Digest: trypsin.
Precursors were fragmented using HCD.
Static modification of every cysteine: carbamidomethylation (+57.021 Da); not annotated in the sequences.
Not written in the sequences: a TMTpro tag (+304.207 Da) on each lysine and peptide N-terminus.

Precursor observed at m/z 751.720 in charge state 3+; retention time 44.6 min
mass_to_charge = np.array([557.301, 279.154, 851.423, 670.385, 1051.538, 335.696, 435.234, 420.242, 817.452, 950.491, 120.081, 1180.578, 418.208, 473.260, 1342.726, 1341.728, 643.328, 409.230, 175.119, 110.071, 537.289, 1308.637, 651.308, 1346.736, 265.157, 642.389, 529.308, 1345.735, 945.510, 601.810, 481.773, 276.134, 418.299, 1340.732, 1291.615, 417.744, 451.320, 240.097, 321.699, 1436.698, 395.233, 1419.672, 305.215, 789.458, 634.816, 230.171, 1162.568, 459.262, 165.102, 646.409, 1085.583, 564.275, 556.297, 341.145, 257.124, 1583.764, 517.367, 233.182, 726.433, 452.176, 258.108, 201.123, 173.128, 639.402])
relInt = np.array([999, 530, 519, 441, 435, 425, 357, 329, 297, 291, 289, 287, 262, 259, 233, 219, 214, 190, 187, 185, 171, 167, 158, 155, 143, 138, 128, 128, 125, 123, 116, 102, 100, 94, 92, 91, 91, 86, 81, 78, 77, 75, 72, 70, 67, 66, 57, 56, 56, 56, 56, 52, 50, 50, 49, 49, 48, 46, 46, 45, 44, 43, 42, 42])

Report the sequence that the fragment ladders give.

Given a precursor m/z of 751.720 and a charge of 3+, the neutral mass equals 2252.138 Da.

The y series is read from the C-terminus and starts from water plus a proton (19.018):
y1 175.119: +156.101 = R
y3 435.234: +260.115 = a mass that would fit L/I + M(+15.99), or P + Y
y4 564.275: +129.041 = E
y5 651.308: +87.033 = S
y7 851.423: +200.115 = a mass that would fit L/I + S, or T + V
y8 950.491: +99.068 = V
y9 1051.538: +101.047 = T
y10 1180.578: +129.040 = E
y11 1308.637: +128.059 = Q
y12 1436.698: +128.061 = Q
y13 1583.764: +147.066 = F
Delta mass, final y ion to intact peptide (MH+): 669.38 = a stretch that the mass alone does not identify

b ions, from the N-terminus, starting at a proton (1.007):
b1 420.242: +419.235 = D with the terminal +304.21
b2 557.301: +137.059 = H
b3 670.385: +113.084 = L/I
b4 817.452: +147.067 = F
b5 945.510: +128.058 = Q

Together the steps give DHLFQQETV(200.115 Da)SE(260.115 Da)R, with each open stretch written as its mass. L = Leu or Ile.

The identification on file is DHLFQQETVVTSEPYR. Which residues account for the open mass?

200.115 = VT (calculated 200.116)
260.115 = PY (calculated 260.116)
Total: 2252.140 Da calculated, 2252.138 Da from the precursor.

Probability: 99%
Peak annotations: 175.119 y1 | 435.234 y3 | 564.275 y4 | 651.308 y5 | 851.423 y7 | 950.491 y8 | 1051.538 y9 | 1180.578 y10 | 1308.637 y11 | 1436.698 y12 | 1583.764 y13 | 420.242 b1 | 557.301 b2 | 279.154 b2^2 | 670.385 b3 | 335.696 b3^2 | 817.452 b4 | 409.230 b4^2 | 945.510 b5 | 473.260 b5^2 | 537.289 b6^2 | 601.810 b7^2 | 418.208 y3-NH3 | 1162.568 y10-H2O | 1291.615 y11-NH3 | 1419.672 y12-NH3 | 643.328 b8-H2O^2 | 529.308 a2 | 642.389 a3 | 789.458 a4 | 173.128 TV-CO internal | 201.123 TV internal | 240.097 QE-H2O internal | 257.124 QQ internal | 258.108 QE internal | 276.134 FQ internal | 110.071 immonium H | 120.081 immonium F | 305.215 intact tag